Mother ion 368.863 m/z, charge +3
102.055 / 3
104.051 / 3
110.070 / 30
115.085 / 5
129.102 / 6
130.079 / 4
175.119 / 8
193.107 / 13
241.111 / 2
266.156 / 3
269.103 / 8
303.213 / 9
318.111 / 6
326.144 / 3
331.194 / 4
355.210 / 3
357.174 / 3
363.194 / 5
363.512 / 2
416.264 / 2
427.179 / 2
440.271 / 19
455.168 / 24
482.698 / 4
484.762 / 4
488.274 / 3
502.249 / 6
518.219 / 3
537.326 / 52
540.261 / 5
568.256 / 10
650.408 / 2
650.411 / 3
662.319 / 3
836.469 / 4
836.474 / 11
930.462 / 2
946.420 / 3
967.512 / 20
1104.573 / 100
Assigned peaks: y_1 175.12; y_2 303.21; y_3 440.27; y_4 537.33; y_5 650.41; y_7 836.47; y_8 967.51; b_2 269.10; b_4 455.17; b_5 568.26; b_8 930.46; a_2 241.11; a_4 427.18; a_5 540.26; precursor-17^3 363.19; precursor 1104.57; internal MGE 318.11; imm E 102.06; imm M 104.05; imm H 110.07
Candidate: HMGELPHKR 99%
Theoretical neutral mass: 1103.5658 Da; Bonds covered: 7 of 8; Measured neutral mass: 1103.567 Da; Residues whose order the peaks leave open: G3-E4

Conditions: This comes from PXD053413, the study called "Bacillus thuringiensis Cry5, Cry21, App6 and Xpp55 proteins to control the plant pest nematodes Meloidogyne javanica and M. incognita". The sample originates from Bacillus thuringiensis. Protease: trypsin. Instrument | TripleTOF 6600.